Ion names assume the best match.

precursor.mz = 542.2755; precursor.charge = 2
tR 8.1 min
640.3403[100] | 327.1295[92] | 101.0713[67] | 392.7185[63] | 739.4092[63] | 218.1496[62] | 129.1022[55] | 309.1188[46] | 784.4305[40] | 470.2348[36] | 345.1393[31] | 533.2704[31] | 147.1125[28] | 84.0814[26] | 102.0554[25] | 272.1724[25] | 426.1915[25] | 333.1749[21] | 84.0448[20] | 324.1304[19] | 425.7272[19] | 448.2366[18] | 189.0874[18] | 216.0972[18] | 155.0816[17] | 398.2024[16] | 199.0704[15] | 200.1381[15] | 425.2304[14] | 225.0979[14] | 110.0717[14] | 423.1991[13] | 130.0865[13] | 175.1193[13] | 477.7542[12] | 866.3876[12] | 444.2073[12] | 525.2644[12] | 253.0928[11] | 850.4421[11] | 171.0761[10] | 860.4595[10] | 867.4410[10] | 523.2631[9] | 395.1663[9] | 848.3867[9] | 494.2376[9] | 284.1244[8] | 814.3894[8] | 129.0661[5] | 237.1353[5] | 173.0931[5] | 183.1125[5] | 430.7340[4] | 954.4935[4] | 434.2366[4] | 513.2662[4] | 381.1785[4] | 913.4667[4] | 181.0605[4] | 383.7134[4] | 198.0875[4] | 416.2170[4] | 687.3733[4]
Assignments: {"imm E-H2O": 84.04, "imm K-NH3": 84.08, "imm Q": 101.07, "a(1)": 102.06, "imm H": 110.07, "y(1)-H2O": 129.10, "y(1)-NH3": 130.09, "y(1)": 147.11, "a(2)": 189.09, "internal SQ-H2O": 198.09, "b(2)-H2O": 199.07, "y(2)-H2O": 200.14, "internal SQ": 216.10, "y(2)": 218.15, "internal HD-CO": 225.10, "internal HD": 253.09, "internal AHD": 324.13, "b(3)-H2O": 327.13, "y(3)": 333.17, "b(3)": 345.14, "internal AHDA": 395.17, "internal VAHD": 423.20, "y(8)-H2O^2": 425.23, "y(8)-NH3^2": 425.73, "y(8)^2": 434.24, "b(4)": 444.21, "y(4)": 470.23, "y(9)^2": 477.75, "y(5)-H2O": 523.26, "b(5)-H2O": 525.26, "precursor-H2O^2": 533.27, "y(6)": 640.34, "y(7)": 739.41, "b(8)-H2O": 848.39, "y(8)-NH3": 850.44, "y(9)": 954.49}
Peptide: ESQVVAHDAK
Match probability: 99%
Molecular formula: C45H74N14O17; Calculated mass: 1082.5356 Da; Precursor error: +0.7 ppm; Intensity explained: 71%; Residues the ladder does not order: V5-A6

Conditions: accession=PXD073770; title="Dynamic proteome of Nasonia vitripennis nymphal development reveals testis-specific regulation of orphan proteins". The origin of the sample is Nasonia vitripennis. The digestion used trypsin. Instrument for these spectra: Q Exactive HF.